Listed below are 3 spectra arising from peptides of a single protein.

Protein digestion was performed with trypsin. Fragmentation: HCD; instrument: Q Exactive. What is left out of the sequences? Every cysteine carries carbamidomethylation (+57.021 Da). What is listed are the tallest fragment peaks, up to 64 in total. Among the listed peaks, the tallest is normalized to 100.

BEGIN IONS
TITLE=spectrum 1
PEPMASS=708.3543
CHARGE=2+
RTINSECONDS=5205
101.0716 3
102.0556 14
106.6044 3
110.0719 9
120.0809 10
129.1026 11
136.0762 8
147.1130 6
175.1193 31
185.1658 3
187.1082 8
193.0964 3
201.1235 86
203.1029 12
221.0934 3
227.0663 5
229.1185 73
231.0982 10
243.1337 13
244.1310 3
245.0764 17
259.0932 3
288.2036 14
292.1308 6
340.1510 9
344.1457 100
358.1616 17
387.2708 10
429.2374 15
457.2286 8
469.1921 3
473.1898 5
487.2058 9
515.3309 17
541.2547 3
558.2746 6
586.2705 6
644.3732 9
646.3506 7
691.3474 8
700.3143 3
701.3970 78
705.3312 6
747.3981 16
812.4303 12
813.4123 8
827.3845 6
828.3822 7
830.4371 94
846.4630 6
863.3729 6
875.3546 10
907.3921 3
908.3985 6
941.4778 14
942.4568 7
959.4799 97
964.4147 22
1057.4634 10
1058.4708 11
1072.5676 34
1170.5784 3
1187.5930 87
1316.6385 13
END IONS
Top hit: VEDLEEGEQVIR
Assignment confidence: very high, 99%
Peaks accounted for:
  101.0716 imm Q
  102.0556 imm E
  175.1193 y1
  201.1235 a2
  227.0663 int. ED-H2O
  229.1185 b2
  231.0982 int. EE-CO
  243.1337 int. LE
  245.0764 int. ED
  259.0932 int. EE
  288.2036 y2
  340.1510 int. EDL-H2O
  344.1457 b3
  358.1616 int. EDL
  387.2708 y3
  429.2374 a4
  457.2286 b4
  487.2058 int. EDLE
  515.3309 y4
  558.2746 a5
  586.2705 b5
  644.3732 y5
  701.3970 y6
  812.4303 y7-H2O
  813.4123 y7-NH3
  830.4371 y7
  941.4778 y8-H2O
  942.4568 y8-NH3
  959.4799 y8
  1072.5676 y9
  1187.5930 y10
  1316.6385 y11

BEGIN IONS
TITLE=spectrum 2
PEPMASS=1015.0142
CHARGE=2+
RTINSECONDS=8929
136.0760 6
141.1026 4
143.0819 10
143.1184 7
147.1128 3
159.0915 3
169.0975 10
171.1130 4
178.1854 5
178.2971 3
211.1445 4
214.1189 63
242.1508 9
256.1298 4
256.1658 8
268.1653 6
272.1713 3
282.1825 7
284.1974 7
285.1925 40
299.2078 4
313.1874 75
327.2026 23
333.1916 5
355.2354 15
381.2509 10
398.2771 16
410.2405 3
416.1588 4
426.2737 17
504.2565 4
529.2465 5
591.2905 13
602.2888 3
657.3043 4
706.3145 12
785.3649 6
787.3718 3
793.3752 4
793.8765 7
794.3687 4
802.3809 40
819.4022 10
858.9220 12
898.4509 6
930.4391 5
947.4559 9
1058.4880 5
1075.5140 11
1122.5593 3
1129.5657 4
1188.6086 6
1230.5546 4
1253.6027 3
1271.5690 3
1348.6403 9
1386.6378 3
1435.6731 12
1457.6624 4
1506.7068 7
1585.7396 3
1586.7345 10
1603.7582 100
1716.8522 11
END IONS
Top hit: AAAVLPASCIQQLDSGNWK
Assignment confidence: very high, 99%
Peaks accounted for:
  141.1026 int. PA-CO
  143.0819 b2
  143.1184 int. AV-CO
  147.1128 y1
  159.0915 imm W
  169.0975 int. PA
  171.1130 int. AV
  211.1445 int. LP
  214.1189 b3
  242.1508 int. IQ
  256.1298 int. PAS
  282.1825 int. LPA
  284.1974 int. AVL
  285.1925 a4
  313.1874 b4
  333.1916 y2
  355.2354 int. AAVL
  381.2509 int. AVLP
  398.2771 a5
  416.1588 int. PASC
  426.2737 b5
  504.2565 y4
  529.2465 int. PASCI
  591.2905 y5
  657.3043 int. PASCIQ
  706.3145 y6
  793.3752 y14-H2O^2
  793.8765 y14-NH3^2
  802.3809 y14^2
  819.4022 y7
  858.9220 y15^2
  930.4391 y8-NH3
  947.4559 y8
  1058.4880 y9-NH3
  1075.5140 y9
  1188.6086 y10
  1348.6403 y11
  1435.6731 y12
  1506.7068 y13
  1585.7396 y14-H2O
  1586.7345 y14-NH3
  1603.7582 y14
  1716.8522 y15

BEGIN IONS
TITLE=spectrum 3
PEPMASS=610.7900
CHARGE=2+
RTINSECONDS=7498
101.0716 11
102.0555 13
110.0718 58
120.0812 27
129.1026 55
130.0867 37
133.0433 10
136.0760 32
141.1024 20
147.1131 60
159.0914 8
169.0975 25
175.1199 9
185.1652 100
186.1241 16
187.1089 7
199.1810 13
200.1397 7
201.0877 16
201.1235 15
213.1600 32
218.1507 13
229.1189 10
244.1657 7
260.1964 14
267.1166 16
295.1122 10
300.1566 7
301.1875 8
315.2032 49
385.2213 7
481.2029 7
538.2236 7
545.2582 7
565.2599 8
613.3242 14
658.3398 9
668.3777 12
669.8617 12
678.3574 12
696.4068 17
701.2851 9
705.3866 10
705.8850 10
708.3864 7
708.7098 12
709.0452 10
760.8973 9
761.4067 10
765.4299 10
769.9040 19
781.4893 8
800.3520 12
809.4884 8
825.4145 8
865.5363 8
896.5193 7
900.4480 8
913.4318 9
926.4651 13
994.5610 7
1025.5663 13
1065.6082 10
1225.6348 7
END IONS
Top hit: M[+15.9949]FTFIMEGTK
Assignment confidence: very high, 99%
Peaks accounted for:
  102.0555 imm E
  120.0812 imm F
  129.1026 y1-H2O
  130.0867 y1-NH3
  147.1131 y1
  267.1166 a2
  295.1122 b2
  565.2599 y5
  678.3574 y6
  825.4145 y7
  926.4651 y8

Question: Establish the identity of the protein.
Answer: Cytoskeleton associated protein 5 (CKAP5, A0A3Q2U985, Gallus gallus).